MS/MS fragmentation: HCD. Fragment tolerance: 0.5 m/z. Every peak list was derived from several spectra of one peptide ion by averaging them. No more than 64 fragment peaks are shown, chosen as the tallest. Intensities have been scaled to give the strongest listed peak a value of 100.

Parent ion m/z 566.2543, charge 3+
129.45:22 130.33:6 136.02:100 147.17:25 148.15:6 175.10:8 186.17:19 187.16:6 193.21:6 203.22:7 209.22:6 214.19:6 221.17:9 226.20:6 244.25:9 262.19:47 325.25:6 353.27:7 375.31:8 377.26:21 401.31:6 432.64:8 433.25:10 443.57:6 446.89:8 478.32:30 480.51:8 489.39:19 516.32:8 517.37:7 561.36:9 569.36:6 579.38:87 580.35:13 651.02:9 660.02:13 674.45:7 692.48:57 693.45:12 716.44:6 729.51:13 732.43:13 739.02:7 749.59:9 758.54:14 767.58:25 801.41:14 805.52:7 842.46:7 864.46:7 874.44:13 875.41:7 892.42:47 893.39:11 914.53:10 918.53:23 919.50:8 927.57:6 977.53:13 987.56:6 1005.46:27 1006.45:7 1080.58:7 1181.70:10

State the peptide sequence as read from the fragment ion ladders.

Since the precursor at m/z 566.2543 has charge 3+, its neutral mass is 1695.741 Da.

y ions: C-terminus first, starting mass water plus a proton (19.018):
y1 147.17: +128.15 = K/Q
y2 262.19: +115.02 = D
y3 377.26: +115.07 = D
y4 478.32: +101.06 = T
y5 579.38: +101.06 = T
y6 692.48: +113.10 = L/I
y7 805.52: +113.04 = L/I
y9 1080.58: +275.06 = a gap that fits F + K/Q, or K/Q + M(+15.99) (order open)
y10 1181.70: +101.12 = T
From the last y ion up to MH+: 515.05 = an unread stretch

b series read N-terminus first; origin at a proton (1.007):
b2 221.17: +220.16 = a gap that fits G + Y (order open)
b(n) 516.32: +295.15 = an unread stretch
b(n) 732.43: +216.11 = a gap that fits C + L/I, or D + T, or E + S (order open)
b(n) 892.42: +159.99 = a gap that fits C + G (order open)
b(n) 1005.46: +113.04 = L/I

b 732.43 plus y 1080.58 differs from the neutral mass plus two protons by 115.25 = D

Partial sequence: <220.16><295.15>TD<159.99>LLTTDD(K/Q). Leu and Ile weigh the same, so both are written L.

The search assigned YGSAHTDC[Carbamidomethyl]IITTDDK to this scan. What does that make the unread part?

220.16: YG, 220.085 by calculation
295.15: SAH, 295.128 by calculation
159.99: C[Carbamidomethyl], 160.031 by calculation
The peptide's calculated mass is 1695.741 Da.

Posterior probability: 99%
Matched peaks: 136.02 is imm(Y); 579.38 is y5; 692.48 is y6; 892.42 is b8; 262.19 is y2; 478.32 is y4; 1005.46 is b9; 147.17 is y1; 767.58 is y14²⁺; 377.26 is y3; 758.54 is y14-H2O²⁺; 580.35 is y5+i; 660.02 is y11²⁺; 874.44 is b8-H2O; 732.43 is b7; 693.45 is y6+i; 893.39 is b8+i; 1181.70 is y10; 221.17 is b2; 561.36 is y5-H2O; 244.25 is y2-H2O; 651.02 is y11-H2O²⁺; 446.89 is b8²⁺; 516.32 is b5; 203.22 is b2-H2O; 1006.45 is b9+i; 805.52 is y7; 1080.58 is y9; 739.02 is y13²⁺; 875.41 is b8-H2O+i; 674.45 is y6-H2O; 193.21 is a2; 987.56 is b9-H2O